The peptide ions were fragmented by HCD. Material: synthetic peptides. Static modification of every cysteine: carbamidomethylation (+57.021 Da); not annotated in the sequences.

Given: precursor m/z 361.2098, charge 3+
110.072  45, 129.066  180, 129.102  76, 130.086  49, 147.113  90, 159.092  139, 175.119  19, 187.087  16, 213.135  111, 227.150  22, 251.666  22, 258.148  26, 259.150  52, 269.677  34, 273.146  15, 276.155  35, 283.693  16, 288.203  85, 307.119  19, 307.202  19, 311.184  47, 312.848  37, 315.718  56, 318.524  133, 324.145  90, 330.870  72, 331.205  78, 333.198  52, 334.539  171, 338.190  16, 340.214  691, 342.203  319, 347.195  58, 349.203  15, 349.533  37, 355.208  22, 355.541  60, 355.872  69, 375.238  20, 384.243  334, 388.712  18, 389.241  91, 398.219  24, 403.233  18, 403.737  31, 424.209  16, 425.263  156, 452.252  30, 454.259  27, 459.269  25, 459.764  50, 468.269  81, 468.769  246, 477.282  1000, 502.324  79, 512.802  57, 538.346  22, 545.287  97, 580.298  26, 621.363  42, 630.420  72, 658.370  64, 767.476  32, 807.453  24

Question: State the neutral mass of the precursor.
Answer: First m/z − 1.00728, then × 3: 1080.608 Da.

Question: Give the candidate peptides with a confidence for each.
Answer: GAWHKLLEK
Posterior probability: 0.99

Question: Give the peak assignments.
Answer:
y_7++: 477.282
y_6++: 384.243
y_8+++: 342.203
y_7-NH3++: 468.769
b_2: 129.066
imm(W): 159.092
y_7+++: 318.524
y_3: 389.241
y_1: 147.113
int. WH: 324.145
y_4: 502.324
y_1-H2O: 129.102
y_5: 630.420
b_6++: 347.195
y_8++: 512.802
y_1-NH3: 130.086
imm(H): 110.072
y_2: 276.155
y_6: 767.476
b_7++: 403.737
b_5: 580.298
y_2-H2O: 258.148
y_4++: 251.666
p-H2O+++: 355.208
y_6-H2O++: 375.238
y_5-NH3++: 307.202
b_6-H2O++: 338.190